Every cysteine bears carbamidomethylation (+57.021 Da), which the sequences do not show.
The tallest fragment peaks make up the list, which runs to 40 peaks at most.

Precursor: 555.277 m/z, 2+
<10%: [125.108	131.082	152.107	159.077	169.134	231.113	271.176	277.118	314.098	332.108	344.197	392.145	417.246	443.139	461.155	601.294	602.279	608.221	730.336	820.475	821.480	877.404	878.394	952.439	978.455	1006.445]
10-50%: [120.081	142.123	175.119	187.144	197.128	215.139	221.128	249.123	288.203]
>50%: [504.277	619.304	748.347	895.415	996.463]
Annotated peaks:
y1 175.119
y2 288.203
y3 417.246
y4 504.277
y5 619.304
y6 748.347
y7 895.415
y8 996.463
b2 215.139
y2-NH3 271.176
y5-H2O 601.294
y5-NH3 602.279
y6-H2O 730.336
y7-H2O 877.404
y7-NH3 878.394
y8-H2O 978.455
b2-H2O 197.128
b3-H2O 344.197
a2 187.144
TF-CO internal 221.128
TF-H2O internal 231.113
TF internal 249.123
FE internal 277.118
EDS-H2O internal 314.098
EDS internal 332.108
FED internal 392.145
EDSE internal 461.155
immonium F 120.081
Suggested sequence: ITFEDSEIR, 0.99
Modified residues: none; Elemental formula: C48H76N12O18; Calculated monoisotopic mass: 1108.5401 Da; Intensity explained: 92%; Bond coverage: 8 of 8; Precursor neutral mass: 1108.539 Da

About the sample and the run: The sample: run type: standard. Fragmented by HCD. Source: synthetic peptides.